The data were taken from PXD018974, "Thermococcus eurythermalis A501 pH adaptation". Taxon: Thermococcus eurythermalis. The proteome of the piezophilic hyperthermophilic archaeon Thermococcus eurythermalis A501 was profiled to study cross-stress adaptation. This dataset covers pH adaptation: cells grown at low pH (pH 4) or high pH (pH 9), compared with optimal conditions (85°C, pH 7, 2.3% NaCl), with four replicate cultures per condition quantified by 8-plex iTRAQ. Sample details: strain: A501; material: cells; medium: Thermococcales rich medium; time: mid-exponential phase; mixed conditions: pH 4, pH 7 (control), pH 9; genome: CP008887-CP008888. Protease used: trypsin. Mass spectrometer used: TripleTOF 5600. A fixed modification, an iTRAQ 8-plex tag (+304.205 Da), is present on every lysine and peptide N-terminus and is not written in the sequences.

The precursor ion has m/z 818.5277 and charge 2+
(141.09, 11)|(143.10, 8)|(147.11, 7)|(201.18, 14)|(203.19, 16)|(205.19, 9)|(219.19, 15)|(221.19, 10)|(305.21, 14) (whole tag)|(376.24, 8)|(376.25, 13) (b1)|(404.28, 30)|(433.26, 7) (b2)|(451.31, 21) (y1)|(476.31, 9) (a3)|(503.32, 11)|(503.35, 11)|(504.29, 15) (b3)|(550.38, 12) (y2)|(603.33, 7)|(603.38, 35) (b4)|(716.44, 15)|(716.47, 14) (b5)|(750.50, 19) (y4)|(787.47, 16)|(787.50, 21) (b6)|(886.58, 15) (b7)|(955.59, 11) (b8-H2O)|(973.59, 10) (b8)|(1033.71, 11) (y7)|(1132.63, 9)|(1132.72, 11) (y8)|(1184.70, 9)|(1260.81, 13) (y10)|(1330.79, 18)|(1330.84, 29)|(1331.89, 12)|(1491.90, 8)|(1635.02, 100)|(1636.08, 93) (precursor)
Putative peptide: AGAVIAVSLVK (0.99)
Theoretical neutral mass: 1635.0545 Da
Precursor error: -8.3 ppm
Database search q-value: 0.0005
Protein match: 2,3-bisphosphoglycerate-independent phosphoglycerate mutase (apgM, A0A097QUE8)
Position in protein: 245-255
Order not fixed by the main ion series: none